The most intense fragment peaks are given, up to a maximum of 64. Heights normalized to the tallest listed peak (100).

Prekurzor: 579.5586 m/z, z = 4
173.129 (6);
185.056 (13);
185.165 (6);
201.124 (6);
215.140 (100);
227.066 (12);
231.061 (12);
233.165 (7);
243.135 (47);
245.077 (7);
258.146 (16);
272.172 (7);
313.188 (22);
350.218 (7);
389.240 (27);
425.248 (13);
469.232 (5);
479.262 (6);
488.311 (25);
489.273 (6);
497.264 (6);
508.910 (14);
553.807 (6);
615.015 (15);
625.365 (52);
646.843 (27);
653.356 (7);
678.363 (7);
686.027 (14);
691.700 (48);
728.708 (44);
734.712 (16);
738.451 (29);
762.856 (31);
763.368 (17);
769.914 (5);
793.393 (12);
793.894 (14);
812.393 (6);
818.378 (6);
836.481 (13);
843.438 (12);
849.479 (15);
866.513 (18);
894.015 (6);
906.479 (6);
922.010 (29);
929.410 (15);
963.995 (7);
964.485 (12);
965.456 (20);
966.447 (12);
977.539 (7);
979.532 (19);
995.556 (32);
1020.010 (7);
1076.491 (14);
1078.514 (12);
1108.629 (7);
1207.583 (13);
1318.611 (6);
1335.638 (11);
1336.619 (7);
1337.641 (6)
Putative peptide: IEDN[+0.9840]GNFRLFLEQIHVLEK, 90% / IEDNGN[+0.9840]FRLFLEQIHVLEK, 5%
The doubt is over which residue is modified.
Mass error: +4.1 ppm | Share of listed intensity explained: 62% | Bond coverage: 12 of 18 | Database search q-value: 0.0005 | Observed mass: 2314.205 Da | Order taken from the database: G5-N6, F7-F10, L17-K19
Peak identities (first sequence): a2 (215.140); y5 (625.365); y17³⁺ (691.700); b2 (243.135); y8 (995.556); y6 (738.451); y15²⁺ (922.010); y3 (389.240); y4 (488.311); y5²⁺ (313.188); y16²⁺ (979.532); y7 (866.513); y2-H2O (258.146); y18³⁺ (734.712); b8-H2O (929.410); y7-NH3 (849.479); y15³⁺ (615.015); b10 (1207.583); y7-NH3²⁺ (425.248); y13²⁺ (836.481); internal ED-H2O (227.066); internal DN[+0.9840] (231.061); internal ED (245.077); b16²⁺ (963.995); y16³⁺ (653.356); internal IHV (350.218); y9 (1108.629); y8-H2O (977.539); y8-H2O²⁺ (489.273); internal HVLE (479.262)

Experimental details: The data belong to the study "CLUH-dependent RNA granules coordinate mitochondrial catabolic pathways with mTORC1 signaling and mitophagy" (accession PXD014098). The sample analysed here came from Mus musculus. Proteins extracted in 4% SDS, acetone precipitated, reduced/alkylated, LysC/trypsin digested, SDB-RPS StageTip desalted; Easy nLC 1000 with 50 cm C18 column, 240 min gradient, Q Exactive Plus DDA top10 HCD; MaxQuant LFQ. Sample details: material: primary hepatocytes; genotype: liver-specific Cluh knockout. enzyme=trypsin. The technique used to fragment the peptides was HCD.